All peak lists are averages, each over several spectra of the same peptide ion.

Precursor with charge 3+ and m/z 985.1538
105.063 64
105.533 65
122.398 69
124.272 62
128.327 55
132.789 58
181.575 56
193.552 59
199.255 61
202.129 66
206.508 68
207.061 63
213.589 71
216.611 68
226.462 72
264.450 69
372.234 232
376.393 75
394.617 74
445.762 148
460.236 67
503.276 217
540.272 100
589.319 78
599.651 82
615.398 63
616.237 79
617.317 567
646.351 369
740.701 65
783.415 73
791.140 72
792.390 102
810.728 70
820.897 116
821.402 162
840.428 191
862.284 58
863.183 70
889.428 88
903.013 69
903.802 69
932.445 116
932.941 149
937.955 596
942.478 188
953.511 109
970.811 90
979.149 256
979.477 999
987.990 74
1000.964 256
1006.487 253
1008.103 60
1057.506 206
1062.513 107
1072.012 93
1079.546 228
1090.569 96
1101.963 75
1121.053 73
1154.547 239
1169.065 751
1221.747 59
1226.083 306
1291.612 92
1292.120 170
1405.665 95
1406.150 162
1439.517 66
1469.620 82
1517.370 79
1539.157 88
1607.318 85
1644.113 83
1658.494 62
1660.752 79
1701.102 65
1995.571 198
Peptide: [iTRAQ4plex]-GVAMNPVEHPHGGGNHQHIGHPSTVSR
How sure: almost certain, 99%
Alternatives: none
PTMs: an iTRAQ 4-plex tag on the N-terminus
Chemical formula: C122[13C]3H193N44[15N]O37S
Calculated monoisotopic mass: 2952.4396 Da
Bond coverage: 14 of 26
Peak identities:
202.129  b1
372.234  b3
503.276  b4
540.272  b9^2+
589.319  a5
617.317  b5
646.351  y6
783.415  y7
792.390  y15^2+
820.897  y16^2+
821.402  y16^2+ isotope
840.428  y8
889.428  y17^2+
932.445  b17^2+
932.941  b17^2+ isotope
937.955  y18^2+
942.478  b8
953.511  y9
979.149  precursor-H2O^3+
979.477  precursor-NH3^3+
1000.964  b18^2+
1006.487  y19^2+
1057.506  b19^2+
1062.513  b9-NH3
1079.546  b9
1090.569  y10
1154.547  b21^2+
1169.065  y22^2+
1226.083  y23^2+
1291.612  y24^2+
1292.120  y24^2+ isotope

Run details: Sample origin: Plasmodium falciparum. The data were collected using HCD fragmentation.